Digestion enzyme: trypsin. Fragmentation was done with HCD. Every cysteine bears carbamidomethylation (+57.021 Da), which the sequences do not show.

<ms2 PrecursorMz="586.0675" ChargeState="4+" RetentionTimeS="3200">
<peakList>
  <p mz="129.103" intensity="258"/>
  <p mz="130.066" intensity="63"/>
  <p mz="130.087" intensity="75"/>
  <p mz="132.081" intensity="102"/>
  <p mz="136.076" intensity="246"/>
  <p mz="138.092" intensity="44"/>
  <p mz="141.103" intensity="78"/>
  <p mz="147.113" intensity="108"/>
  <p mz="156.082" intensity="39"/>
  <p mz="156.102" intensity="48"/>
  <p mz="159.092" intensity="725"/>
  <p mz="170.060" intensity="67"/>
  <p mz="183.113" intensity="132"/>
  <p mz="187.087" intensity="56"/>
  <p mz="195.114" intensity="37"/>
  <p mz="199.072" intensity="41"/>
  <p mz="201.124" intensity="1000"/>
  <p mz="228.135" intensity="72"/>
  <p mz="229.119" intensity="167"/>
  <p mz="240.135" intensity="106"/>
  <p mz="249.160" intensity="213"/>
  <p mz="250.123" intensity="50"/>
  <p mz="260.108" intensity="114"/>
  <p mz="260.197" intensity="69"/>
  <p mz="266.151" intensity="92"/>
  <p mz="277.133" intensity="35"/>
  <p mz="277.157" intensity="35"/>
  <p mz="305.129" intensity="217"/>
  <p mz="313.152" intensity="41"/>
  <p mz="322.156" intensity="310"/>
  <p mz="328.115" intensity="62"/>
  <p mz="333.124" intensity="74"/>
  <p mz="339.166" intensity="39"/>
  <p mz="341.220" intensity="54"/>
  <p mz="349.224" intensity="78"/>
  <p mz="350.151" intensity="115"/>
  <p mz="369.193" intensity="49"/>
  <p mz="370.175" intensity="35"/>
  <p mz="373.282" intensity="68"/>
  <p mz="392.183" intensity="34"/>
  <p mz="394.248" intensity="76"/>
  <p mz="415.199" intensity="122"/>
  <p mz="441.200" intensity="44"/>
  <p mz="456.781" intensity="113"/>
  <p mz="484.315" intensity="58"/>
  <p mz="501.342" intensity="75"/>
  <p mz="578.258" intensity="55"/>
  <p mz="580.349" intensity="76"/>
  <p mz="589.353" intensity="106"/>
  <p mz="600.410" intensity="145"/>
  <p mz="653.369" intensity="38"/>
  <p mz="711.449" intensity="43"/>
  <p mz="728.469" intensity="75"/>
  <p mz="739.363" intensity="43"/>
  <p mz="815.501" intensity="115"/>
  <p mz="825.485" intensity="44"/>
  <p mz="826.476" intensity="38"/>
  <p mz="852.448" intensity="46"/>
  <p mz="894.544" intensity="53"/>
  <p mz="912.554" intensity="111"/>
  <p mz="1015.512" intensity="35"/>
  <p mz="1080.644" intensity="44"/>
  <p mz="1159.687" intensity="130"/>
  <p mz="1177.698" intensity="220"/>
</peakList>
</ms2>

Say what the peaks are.
147.113 is y1, 260.197 is y2, 373.282 is y3, 501.342 is y4, 600.410 is y5, 728.469 is y6, 815.501 is y7, 912.554 is y8, 456.781 is y8(2+), 1080.644 is y10, 1177.698 is y11, 589.353 is y11(2+), 229.119 is b2, 415.199 is b3, 578.258 is b4, 129.103 is y1-H2O, 130.087 is y1-NH3, 484.315 is y4-NH3, 711.449 is y6-NH3, 894.544 is y8-H2O, 1159.687 is y11-H2O, 580.349 is y11-H2O(2+), 201.124 is a2, 195.114 is internal PP, 228.135 is internal QV, 249.160 is internal YL-CO, 266.151 is internal PPA, 277.157 is internal YL, 313.152 is internal PSQ, 322.156 is internal WY-CO, 341.220 is internal VQL, 350.151 is internal WY, 392.183 is internal YLD, 394.248 is internal KPPA, 136.076 is imm. Y, 159.092 is imm. W

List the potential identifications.
DLWYLDTEKPPAPSQVQLIK (99%)

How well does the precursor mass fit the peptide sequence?
Calculation gives m/z 586.0664, hence an error of +1.9 ppm.